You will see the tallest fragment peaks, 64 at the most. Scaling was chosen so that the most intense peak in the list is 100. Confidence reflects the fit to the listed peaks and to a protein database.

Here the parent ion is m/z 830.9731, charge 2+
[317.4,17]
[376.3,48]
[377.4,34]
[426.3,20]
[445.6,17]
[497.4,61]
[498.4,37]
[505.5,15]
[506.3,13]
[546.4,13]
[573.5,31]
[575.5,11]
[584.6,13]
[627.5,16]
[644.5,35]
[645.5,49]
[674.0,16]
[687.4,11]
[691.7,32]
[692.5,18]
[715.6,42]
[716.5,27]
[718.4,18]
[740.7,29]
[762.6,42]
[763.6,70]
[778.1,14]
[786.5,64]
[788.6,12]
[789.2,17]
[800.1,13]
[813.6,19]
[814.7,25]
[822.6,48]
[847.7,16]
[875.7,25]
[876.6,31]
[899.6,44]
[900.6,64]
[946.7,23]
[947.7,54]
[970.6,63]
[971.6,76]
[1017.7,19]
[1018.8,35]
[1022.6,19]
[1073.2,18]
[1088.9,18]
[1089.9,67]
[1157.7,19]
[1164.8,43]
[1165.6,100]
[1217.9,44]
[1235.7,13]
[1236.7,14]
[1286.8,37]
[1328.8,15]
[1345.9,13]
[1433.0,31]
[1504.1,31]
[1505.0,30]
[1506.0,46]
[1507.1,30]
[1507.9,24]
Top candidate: (+229.16)-SQQAAALAWEK(+229.16) (confidence 0.99)
Mods: a TMT 6/10/11-plex tag on the N-terminus and a TMT 6/10/11-plex tag on K11
Elemental formula: C69[13C]8H123N17[15N]2O21
Calculated monoisotopic mass: 1659.9350 Da
Mass error: -2.0 ppm
Source protein: Complement component C6 (C6, E9Q6D8)
Organism: Mus musculus
Order not shown by the fragments: none
Explained peaks: 786.5 b6; 970.6 b8; 376.3 y1; 899.6 b7; 762.6 y4; 715.6 b5; 644.5 b4; 573.5 b3; 875.7 y5; 946.7 y6; 1017.7 y7; 317.4 b1; 627.5 b4-NH3; 505.5 y2

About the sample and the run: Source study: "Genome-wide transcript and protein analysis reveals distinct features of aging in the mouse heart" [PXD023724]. Taxon: Mus musculus. Experimental condition: strain: Diversity Outbred; material: heart; mixed in run: 10 mice of ages 6, 12 and 18 months, both sexes. The digest was prepared with trypsin. Instrument = Orbitrap Fusion; fragmentation = CID. Expect fragment mass errors of up to 0.5 m/z.